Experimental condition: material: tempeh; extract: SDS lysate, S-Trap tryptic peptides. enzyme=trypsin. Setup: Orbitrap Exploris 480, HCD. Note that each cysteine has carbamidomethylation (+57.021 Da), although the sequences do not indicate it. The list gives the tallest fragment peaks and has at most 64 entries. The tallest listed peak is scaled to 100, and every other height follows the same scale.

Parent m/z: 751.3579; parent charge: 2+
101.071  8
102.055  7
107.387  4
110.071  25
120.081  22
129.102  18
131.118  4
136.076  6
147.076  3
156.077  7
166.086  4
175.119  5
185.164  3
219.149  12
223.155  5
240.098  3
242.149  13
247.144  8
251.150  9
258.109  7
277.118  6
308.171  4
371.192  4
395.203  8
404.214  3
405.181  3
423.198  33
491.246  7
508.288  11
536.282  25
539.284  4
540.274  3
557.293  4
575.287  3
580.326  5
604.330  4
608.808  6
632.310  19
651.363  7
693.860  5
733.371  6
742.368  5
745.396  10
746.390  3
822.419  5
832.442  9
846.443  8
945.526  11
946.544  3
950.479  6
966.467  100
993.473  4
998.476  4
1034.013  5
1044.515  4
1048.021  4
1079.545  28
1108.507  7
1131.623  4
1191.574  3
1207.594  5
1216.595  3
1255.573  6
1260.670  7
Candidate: VFFDM[Oxidation]TIGGQSAGR, very high, 99%
Modified residues: oxidation on M5
Molecular formula: C65H100N18O21S
Calculated monoisotopic mass: 1500.7031 Da
Precursor mass error: -1.2 ppm
Intensity explained: 20%
Bonds covered: 8 of 13
Residues whose order the peaks leave open: V1-F2, G9-G13
What each peak is: 101.07: imm Q; 120.08: imm F; 175.12: y1+; 219.15: a2+; 247.14: b2+; 575.29: y6+; 632.31: y7+; 745.40: y8+; 846.44: y9+; 993.47: y10+; 1108.51: y11+; 1191.57: y12-CH4SO+; 1255.57: y12+